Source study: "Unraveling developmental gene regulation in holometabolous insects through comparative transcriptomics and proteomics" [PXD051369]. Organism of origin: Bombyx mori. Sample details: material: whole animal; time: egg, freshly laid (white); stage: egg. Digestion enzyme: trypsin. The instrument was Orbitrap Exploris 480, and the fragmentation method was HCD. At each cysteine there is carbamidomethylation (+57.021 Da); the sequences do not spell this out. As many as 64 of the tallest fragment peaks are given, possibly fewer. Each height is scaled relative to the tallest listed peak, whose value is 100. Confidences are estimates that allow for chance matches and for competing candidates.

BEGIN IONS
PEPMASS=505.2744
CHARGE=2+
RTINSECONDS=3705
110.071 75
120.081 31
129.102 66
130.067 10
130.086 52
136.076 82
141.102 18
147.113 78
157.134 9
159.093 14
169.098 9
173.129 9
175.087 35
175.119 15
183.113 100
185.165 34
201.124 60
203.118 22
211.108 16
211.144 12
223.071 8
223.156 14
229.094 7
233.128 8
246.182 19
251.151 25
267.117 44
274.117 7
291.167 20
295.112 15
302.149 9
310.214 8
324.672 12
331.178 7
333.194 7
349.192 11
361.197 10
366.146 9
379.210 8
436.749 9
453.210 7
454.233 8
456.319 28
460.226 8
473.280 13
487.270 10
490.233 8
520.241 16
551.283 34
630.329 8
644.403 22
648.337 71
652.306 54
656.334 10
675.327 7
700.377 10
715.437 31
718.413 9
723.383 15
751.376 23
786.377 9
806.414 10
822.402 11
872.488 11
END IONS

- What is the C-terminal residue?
  K, lysine.

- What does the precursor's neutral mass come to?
  The m/z less the proton mass (1.00728), all multiplied by 2, is 1008.534 Da.

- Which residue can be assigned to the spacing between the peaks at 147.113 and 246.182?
  Peak-to-peak difference 99.069; matches valine (V), residue mass 99.068.

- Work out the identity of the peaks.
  [(120.081, "Imm-F"), (129.102, "y1-H2O"), (130.086, "y1-NH3"), (147.113, "y1"), (246.182, "y2"), (267.117, "a2"), (295.112, "b2"), (302.149, "b3-CH4SO"), (310.214, "int PLV"), (366.146, "b3"), (456.319, "y4"), (490.233, "b5-CH4SO"), (644.403, "y6"), (715.437, "y7")]

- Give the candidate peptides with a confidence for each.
  M[Oxidation]FASTPLVK, probability 99%

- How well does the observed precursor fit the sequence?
  From the calculated m/z, 505.2730, an error of +2.8 ppm follows.

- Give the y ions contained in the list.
  y1, y2, y4, y6 and y7.